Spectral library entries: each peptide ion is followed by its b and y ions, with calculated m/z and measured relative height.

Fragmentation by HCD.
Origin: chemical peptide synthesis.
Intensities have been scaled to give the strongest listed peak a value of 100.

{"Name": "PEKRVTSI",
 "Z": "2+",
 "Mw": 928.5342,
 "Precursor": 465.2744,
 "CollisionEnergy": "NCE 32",
 "msms": [[132.1019,14,"y1"],[219.1339,20,"y2"],[227.1026,25,"b2"],[352.2267,4,"y6²⁺"],[356.2110,17,"b6²⁺"],[399.7271,27,"b7²⁺"],[416.7480,7,"y7²⁺"],[511.2987,7,"b4"],[575.3511,13,"y5"],[610.3671,4,"b5"],[703.4461,83,"y6"],[711.4148,11,"b6"],[798.4468,7,"b7"],[832.4887,100,"y7"]]}

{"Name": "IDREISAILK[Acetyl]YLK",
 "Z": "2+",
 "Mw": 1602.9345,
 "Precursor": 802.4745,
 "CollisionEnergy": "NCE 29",
 "msms": [[147.1128,38,"y1"],[260.1969,30,"y2"],[385.2194,4,"b3"],[423.2602,30,"y3"],[591.3481,52,"b10²⁺"],[593.3657,18,"y4"],[627.3461,6,"b5"],[672.8797,12,"b11²⁺"],[688.4190,100,"y11²⁺"],[706.4498,21,"y5"],[785.4152,13,"b7"],[898.4993,33,"b8"],[977.6030,7,"y8"],[1011.5833,37,"b9"],[1090.6870,4,"y9"],[1181.6888,67,"b10"],[1344.7522,42,"b11"],[1457.8362,35,"b12"]]}

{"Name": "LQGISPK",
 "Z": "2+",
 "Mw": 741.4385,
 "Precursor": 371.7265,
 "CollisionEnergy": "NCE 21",
 "msms": [[242.1499,32,"b2"],[244.1656,9,"y2"],[299.1714,3,"b3"],[315.1845,6,"y6²⁺"],[331.1976,7,"y3"],[444.2816,2,"y4"],[501.3031,100,"y5"],[629.3617,25,"y6"]]}

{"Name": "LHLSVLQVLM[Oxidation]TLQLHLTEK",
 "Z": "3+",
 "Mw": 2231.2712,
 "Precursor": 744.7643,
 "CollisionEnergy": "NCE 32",
 "msms": [[147.1128,19,"y1"],[251.1503,100,"b2"],[276.1554,3,"y2"],[364.2343,33,"b3"],[377.2031,21,"y3"],[396.2423,14,"b7²⁺"],[445.7766,10,"b8²⁺"],[451.2664,5,"b4"],[490.2871,14,"y4"],[491.2900,7,"y8²⁺"],[502.3186,5,"b9²⁺"],[550.3348,21,"b5"],[615.3315,11,"y10²⁺"],[627.3461,30,"y5"],[663.4188,20,"b6"],[671.8736,4,"y11²⁺"],[740.4301,20,"y6"],[791.4774,34,"b7"],[803.4734,17,"b14²⁺"],[841.9791,4,"y14²⁺"],[868.4887,24,"y7"],[890.5458,35,"b8"],[935.0294,9,"y16²⁺"],[981.5728,18,"y8"],[991.5714,10,"y17²⁺"],[1003.6299,5,"b9"],[1082.6205,22,"y9"],[1150.6653,4,"b10"],[1229.6559,19,"y10"],[1342.7399,10,"y11"]]}

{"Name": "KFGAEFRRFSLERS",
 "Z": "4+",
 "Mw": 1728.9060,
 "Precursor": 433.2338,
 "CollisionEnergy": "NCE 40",
 "msms": [[106.0499,5,"y1"],[262.1510,16,"y2"],[333.1921,1,"b3"],[391.1936,11,"y3"],[399.8878,34,"y9³⁺"],[404.2292,4,"b4"],[418.7243,5,"b7²⁺"],[447.7432,5,"y7²⁺"],[466.5810,5,"y11³⁺"],[485.5881,40,"y12³⁺"],[490.2614,2,"b12³⁺"],[504.2776,17,"y4"],[525.7938,2,"y8²⁺"],[534.6110,100,"y13³⁺"],[591.3097,31,"y5"],[599.3280,4,"y9²⁺"],[663.8493,5,"y10²⁺"],[680.3402,5,"b6"],[699.3679,3,"y11²⁺"],[727.8786,7,"y12²⁺"],[738.3781,11,"y6"]]}

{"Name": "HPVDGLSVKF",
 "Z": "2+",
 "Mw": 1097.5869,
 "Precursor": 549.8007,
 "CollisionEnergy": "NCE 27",
 "msms": [[166.0863,21,"y1"],[235.1190,41,"b2"],[294.1812,57,"y2"],[334.1874,3,"b3"],[353.6796,3,"b7²⁺"],[393.2496,5,"y3"],[449.2143,7,"b4"],[467.2613,9,"b9²⁺"],[480.2816,6,"y4"],[481.2713,70,"y9²⁺"],[506.2358,2,"b5"],[619.3198,15,"b6"],[706.3519,37,"b7"],[765.4141,14,"y7"],[805.4203,100,"b8"],[864.4825,22,"y8"],[961.5353,66,"y9"]]}

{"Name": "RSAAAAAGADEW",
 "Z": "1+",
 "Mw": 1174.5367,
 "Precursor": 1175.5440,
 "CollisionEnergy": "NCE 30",
 "msms": [[244.1404,3,"b2"],[386.2146,2,"b4"],[457.2518,3,"b5"],[528.2889,3,"b6"],[599.3260,3,"b7"],[656.3475,2,"b8"],[727.3846,6,"b9"],[842.4115,100,"b10"],[971.4541,17,"b11"]]}